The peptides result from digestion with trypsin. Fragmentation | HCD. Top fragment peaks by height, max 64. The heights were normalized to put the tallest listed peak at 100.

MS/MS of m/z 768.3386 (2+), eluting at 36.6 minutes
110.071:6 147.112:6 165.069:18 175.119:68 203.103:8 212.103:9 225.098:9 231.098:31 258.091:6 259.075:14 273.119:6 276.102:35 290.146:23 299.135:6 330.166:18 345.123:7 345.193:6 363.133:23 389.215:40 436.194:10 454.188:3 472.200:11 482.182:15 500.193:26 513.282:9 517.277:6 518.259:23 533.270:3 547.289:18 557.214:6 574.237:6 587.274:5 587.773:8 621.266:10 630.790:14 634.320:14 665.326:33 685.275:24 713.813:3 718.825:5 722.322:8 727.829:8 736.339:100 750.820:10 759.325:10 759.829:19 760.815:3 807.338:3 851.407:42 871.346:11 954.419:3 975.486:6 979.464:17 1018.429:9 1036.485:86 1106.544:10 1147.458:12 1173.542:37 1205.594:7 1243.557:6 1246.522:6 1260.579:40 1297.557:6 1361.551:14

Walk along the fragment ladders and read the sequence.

The neutral mass calculated from the precursor m/z 768.3386 and charge 2+ is 1534.663 Da.

With water plus a proton (19.018) as the starting point, the y ladder from the C-terminus reads:
y1 175.119: +156.101 = R
y2 290.146: +115.027 = D
y3 389.215: +99.069 = V
y4 518.259: +129.044 = E
y5 665.326: +147.067 = F
y6 851.407: +186.081 = W
y7 979.464: +128.057 = Q
y8 1036.485: +57.021 = G
y9 1173.542: +137.057 = H
y10 1260.579: +87.037 = S
Delta mass, final y ion to intact peptide (MH+): 275.09 = tentatively M(+15.99) + Q, order unknown

Series: b; read from: N-terminus; start: a proton (1.007):
b2 276.102: +275.095 = tentatively M(+15.99) + Q, order unknown
b3 363.133: +87.031 = S
b4 500.193: +137.060 = H
b5 557.214: +57.021 = G
b6 685.275: +128.061 = Q
b7 871.346: +186.071 = W
b8 1018.429: +147.083 = F
b9 1147.458: +129.029 = E
b10 1246.522: +99.064 = V
b11 1361.551: +115.029 = D
MH+ less water exceeds the last b ion by 156.11, corresponding to R

Sequence with mass gaps: (275.095 Da)SHGQWFEVDR.

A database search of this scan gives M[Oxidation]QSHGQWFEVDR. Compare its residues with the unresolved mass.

M[Oxidation]Q accounts for the 275.095 gap (calc. 275.094).
The peptide's calculated mass is 1534.662 Da.

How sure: 0.99
Ion assignments:
- 736.339: precursor-CH4SO²⁺
- 1036.485: y8
- 175.119: y1
- 851.407: y6
- 1260.579: y10
- 389.215: y3
- 1173.542: y9
- 276.102: b2
- 665.326: y5
- 500.193: b4
- 685.275: b6
- 363.133: b3
- 290.146: y2
- 518.259: y4
- 759.829: precursor-NH3²⁺
- 979.464: y7
- 482.182: b4-H2O
- 259.075: b2-NH3
- 630.790: y10²⁺
- 1361.551: b11
- 1147.458: b9
- 472.200: a4
- 871.346: b7
- 436.194: b4-CH4SO
- 759.325: precursor-H2O²⁺
- 1018.429: b8
- 212.103: b2-CH4SO
- 225.098: SH internal
- 345.123: b3-H2O
- 557.214: b5
- 299.135: b3-CH4SO
- 273.119: y2-NH3
- 110.071: H immonium
- 258.091: b2-H2O
- 1297.557: b11-CH4SO
- 1243.557: y10-NH3
- 1246.522: b10
- 574.237: b9²⁺
- 587.274: y9²⁺
- 954.419: b8-CH4SO